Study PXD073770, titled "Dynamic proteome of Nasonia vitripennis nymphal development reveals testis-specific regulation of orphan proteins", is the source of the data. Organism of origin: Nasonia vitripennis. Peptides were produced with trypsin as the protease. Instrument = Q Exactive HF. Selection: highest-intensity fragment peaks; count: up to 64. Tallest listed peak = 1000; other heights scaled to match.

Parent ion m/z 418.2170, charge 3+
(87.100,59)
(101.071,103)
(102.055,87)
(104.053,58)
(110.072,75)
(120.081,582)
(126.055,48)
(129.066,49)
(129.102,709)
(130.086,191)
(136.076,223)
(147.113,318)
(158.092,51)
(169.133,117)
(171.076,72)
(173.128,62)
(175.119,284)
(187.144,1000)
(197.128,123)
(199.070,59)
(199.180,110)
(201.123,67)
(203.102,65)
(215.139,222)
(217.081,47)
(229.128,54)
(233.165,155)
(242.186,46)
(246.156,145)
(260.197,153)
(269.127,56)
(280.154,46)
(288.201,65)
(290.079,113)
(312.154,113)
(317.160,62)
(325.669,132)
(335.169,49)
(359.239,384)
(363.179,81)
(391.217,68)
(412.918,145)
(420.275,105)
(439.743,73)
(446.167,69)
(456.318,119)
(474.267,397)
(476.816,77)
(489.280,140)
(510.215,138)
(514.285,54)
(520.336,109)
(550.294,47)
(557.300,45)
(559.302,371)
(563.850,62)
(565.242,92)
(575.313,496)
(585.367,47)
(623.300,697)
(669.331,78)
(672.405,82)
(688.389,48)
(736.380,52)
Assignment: FKC[Carbamidomethyl]EITDLAR (prob. 0.99)
Chemical formula: C54H89N15O17S | Calculated mass: 1251.6282 Da | Mass error: +0.8 ppm | Explained intensity: 26% | Measured neutral mass: 1251.629 Da | Stretches of unproven order: F1-E4
Identified fragments:
175.12 → y1
246.16 → y2
359.24 → y3
474.27 → y4
575.31 → y5
565.24 → b4
158.09 → y1-NH3
229.13 → y2-NH3
557.30 → y5-H2O
102.06 → immonium E
120.08 → immonium F